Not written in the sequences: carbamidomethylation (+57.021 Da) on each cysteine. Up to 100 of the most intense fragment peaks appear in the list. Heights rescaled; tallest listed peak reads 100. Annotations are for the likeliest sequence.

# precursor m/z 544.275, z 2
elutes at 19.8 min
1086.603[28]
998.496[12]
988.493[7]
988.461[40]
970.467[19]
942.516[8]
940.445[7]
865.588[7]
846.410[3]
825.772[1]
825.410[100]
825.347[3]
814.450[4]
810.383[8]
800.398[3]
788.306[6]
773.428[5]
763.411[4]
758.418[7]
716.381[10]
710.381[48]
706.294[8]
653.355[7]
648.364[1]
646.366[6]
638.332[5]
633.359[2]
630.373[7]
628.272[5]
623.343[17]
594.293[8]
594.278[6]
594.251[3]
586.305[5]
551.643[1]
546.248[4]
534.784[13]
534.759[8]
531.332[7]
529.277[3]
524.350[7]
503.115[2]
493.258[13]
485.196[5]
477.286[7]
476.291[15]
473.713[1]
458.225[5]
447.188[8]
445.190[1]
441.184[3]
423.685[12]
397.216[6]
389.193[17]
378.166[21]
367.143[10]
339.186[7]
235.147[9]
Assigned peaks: a2 235.15, b3 378.17, b4-H2O 447.19, y4 476.29, b5-H2O 594.25, y5 623.34, y6 710.38, y7 825.41, y8-H2O 970.47, y8 988.46
Putative peptide: VYDSFTISR
How sure: 99%
Other contenders: none
Modified residues: none
Intensity explained: 47%
Cleavages seen: 5 of 8
Observed mass: 1086.535 Da
Order not shown by the fragments: T6-R9

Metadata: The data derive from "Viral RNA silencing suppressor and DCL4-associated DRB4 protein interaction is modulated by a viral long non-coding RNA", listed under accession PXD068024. The sample was taken from Nicotiana benthamiana. Sample conditions: material: leaf; treatment: TurboID-EYFP-p14 (bait); extract: streptavidin enrichment of biotinylated proteins; dose: 200 µM biotin; time: 40 h post-infiltration plus 6 h biotin; method: timsTOF Pro 2, DDA. Proteolysis was carried out with trypsin.